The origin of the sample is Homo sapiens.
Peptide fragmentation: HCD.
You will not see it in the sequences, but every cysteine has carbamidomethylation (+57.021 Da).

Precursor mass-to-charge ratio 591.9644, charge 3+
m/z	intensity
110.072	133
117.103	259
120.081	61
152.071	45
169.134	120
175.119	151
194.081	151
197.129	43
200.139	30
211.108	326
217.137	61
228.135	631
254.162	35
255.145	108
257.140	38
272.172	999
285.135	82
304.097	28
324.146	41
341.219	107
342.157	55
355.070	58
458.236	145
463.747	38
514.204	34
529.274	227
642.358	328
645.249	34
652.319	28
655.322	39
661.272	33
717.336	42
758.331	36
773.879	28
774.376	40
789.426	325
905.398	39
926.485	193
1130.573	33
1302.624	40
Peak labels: 175.119 y1; 272.172 y2; 458.236 y4; 642.358 y6; 789.426 y7; 926.485 y8; 463.747 y8^2; 1130.573 y10; 1302.624 y12; 717.336 y13^2; 773.879 y14^2; 228.135 b2; 341.219 b3; 254.162 y2-H2O; 255.145 y2-NH3; 211.108 b2-NH3; 200.139 a2; 257.140 internal-FH-CO; 285.135 internal-FH; 304.097 internal-MGN[+0.9840]; 342.157 internal-GFH; 110.072 immonium H; 120.081 immonium F; 774.376 y14^2 iso1
Proposed peptide: VQLMGN[+0.9840]GFHFLAGEPR - 99%
Monoisotopic mass: 1772.8668 Da
Intensity explained: 76%
Source protein: Complement component C6 (C6, P13671)
Location: 190-205
Residues the ladder does not order: V1-Q2, G5-N6, G7-F8, L11-A12, G13-E14